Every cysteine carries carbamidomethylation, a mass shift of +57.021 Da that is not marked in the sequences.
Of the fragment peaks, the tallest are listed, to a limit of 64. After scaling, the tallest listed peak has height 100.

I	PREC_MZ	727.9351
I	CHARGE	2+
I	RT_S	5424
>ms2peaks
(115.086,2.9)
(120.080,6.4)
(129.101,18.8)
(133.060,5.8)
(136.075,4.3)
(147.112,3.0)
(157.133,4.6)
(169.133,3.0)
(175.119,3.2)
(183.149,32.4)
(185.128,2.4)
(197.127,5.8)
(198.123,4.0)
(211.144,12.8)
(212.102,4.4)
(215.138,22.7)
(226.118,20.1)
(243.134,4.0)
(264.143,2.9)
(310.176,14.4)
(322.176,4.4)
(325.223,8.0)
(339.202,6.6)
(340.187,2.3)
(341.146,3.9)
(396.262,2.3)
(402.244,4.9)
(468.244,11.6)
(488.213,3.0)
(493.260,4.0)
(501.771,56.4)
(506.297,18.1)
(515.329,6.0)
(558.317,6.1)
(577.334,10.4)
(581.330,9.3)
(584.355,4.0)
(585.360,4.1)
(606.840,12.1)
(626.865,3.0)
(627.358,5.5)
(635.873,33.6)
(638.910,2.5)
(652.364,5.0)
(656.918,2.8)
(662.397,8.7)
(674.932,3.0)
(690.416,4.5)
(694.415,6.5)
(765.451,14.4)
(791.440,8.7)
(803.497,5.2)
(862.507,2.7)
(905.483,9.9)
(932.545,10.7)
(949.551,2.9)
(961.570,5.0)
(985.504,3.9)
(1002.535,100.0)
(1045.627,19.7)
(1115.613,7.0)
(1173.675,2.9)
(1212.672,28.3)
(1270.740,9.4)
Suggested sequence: LAPQLEILAPVKY
P(correct): 99%
Other possibilities: -
Modified residues: none | Theoretical neutral mass: 1453.8545 Da | Mass error: +0.8 ppm | Bond coverage: 9 of 12 | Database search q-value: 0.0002 | Order taken from the database: L1-A2, P10-V11, K12-Y13
Marked peaks: imm. Y 136.075; a2 157.133; b2 185.128; y2 310.176; PVK internal 325.223; PQL internal 339.202; APVK internal 396.262; PQLE internal 468.244; y4 506.297; y5 577.334; PQLEI internal 581.330; y11-H2O^2 626.865; y11-NH3^2 627.358; y11^2 635.873; b6 652.364; y6 690.416; PQLEIL internal 694.415; b7 765.451; y7 803.497; y8 932.545; y9 1045.627; y10 1173.675; y11 1270.740

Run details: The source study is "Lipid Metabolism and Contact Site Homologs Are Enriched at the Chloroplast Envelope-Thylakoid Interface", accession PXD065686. Taxon: Lathyrus oleraceus. Experimental condition: material: chloroplast membrane fraction; extract: sucrose gradient membrane fraction, in-gel tryptic digest. The protease used was trypsin. MS used: Orbitrap Eclipse.